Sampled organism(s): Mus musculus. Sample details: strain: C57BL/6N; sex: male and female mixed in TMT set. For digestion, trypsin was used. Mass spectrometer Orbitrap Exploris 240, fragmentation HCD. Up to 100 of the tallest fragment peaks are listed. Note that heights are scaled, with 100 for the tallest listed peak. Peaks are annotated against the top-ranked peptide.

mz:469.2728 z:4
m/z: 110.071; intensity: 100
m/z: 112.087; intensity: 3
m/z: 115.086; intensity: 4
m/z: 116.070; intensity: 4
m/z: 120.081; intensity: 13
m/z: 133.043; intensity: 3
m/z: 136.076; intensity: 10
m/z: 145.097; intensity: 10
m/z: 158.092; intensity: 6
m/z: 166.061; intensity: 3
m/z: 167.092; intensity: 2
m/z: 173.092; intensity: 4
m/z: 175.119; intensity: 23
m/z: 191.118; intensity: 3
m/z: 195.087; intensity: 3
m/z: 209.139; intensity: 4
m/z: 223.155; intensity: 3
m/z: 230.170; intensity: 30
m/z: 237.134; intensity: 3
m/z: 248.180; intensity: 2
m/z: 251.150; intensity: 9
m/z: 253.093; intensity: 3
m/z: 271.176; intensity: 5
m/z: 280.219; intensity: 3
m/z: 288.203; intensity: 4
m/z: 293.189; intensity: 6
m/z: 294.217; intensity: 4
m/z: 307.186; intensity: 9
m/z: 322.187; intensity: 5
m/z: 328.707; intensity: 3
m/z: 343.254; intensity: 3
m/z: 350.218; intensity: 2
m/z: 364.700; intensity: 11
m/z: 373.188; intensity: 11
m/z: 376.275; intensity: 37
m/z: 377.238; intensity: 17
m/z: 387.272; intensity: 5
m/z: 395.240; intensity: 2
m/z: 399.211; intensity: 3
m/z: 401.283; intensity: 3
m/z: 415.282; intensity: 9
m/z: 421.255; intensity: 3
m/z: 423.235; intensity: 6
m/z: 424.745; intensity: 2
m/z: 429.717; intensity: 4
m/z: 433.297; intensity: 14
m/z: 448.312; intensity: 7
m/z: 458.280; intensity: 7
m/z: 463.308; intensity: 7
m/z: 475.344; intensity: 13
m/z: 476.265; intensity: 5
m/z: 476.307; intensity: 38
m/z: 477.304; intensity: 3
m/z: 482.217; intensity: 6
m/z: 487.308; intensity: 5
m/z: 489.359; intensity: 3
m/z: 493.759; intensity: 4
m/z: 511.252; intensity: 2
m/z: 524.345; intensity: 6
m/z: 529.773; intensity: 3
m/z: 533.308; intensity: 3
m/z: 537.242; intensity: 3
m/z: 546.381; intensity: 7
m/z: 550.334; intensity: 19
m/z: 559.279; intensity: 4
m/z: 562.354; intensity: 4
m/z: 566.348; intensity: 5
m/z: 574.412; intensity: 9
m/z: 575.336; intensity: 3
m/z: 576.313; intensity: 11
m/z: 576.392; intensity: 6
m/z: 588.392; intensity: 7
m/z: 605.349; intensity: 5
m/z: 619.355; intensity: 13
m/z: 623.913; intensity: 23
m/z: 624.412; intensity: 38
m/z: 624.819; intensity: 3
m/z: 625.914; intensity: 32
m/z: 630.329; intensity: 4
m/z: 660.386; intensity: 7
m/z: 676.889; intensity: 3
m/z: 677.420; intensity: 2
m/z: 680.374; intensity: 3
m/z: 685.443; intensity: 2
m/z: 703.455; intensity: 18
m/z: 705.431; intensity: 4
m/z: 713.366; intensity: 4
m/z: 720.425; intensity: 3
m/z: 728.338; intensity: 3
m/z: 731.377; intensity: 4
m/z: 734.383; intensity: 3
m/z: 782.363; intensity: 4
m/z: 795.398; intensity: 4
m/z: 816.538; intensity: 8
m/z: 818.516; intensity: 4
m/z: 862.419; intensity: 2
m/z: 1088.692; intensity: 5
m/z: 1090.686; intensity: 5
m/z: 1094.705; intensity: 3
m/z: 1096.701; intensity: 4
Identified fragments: [(110.07, "imm H"), (145.10, "a_2"), (173.09, "b_2"), (230.17, "whole tag"), (322.19, "int(ALH)"), (350.22, "int(LHV)"), (376.28, "y_1"), (395.24, "a_4"), (421.26, "int(ALHV)"), (423.24, "b_4"), (475.34, "y_2"), (477.30, "y_6++"), (529.77, "b_11++"), (574.41, "y_3"), (575.34, "b_6-H2O"), (676.89, "y_11++"), (685.44, "y_4-H2O"), (703.46, "y_4"), (816.54, "y_5")]
Leading candidate: TALHVAAAEGHIEVVK[TMT6plex] (very strong)
Chemical formula: C81[13C]4H141N22[15N]O24 | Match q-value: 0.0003 | Source protein: Glutaminase liver isoform, mitochondrial (Gls2, Q571F8) | Residues: 521-536 | Organism: Mus musculus | Measured neutral mass: 1873.062 Da